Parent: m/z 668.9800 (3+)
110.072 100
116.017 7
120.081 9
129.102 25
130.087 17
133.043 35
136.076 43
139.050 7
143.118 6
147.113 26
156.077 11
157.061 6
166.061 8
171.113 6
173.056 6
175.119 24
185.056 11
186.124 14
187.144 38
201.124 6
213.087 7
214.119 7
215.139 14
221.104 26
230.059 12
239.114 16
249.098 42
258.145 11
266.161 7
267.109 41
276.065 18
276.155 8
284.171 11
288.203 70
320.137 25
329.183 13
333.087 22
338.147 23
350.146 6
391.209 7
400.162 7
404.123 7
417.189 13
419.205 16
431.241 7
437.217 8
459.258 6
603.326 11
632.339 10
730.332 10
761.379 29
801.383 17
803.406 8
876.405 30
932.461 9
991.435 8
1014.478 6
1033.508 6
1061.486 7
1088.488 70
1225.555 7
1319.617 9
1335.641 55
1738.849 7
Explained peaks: y1 175.119 | y2 288.203 | y5 632.339 | y6 761.379 | y7 876.405 | y8 991.435 | y9 1088.488 | y10 1225.555 | y15 1738.849 | b2 267.109 | b3 338.147 | b4 437.217 | b2-H2O 249.098 | b3-H2O 320.137 | b4-H2O 419.205 | a2 239.114 | internal AV-CO 143.118 | internal AV 171.113 | internal PD 213.087 | internal HPD 350.146 | imm(H) 110.072
Candidate: EHAVIETHPDN(+0.98)EQTDLR (99%)
Formula: C83H129N25O33 | Calculated monoisotopic mass: 2003.9185 Da | Precursor mass error: -0.1 ppm | Cleavages seen: 11 of 16 | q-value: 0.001

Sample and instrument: Species listed for the study: Spodoptera frugiperda and Trichoplusia ni. Sample conditions: strain: Sf21; material: cells; extract: tryptic peptides, high pH reversed-phase prefractionated; method: MaxQuant Andromeda peak list, HCD FTMS. Proteolytic enzyme: trypsin. These are deconvoluted peaks, so an ion of higher charge, the precursor included, can appear at its 1+ m/z.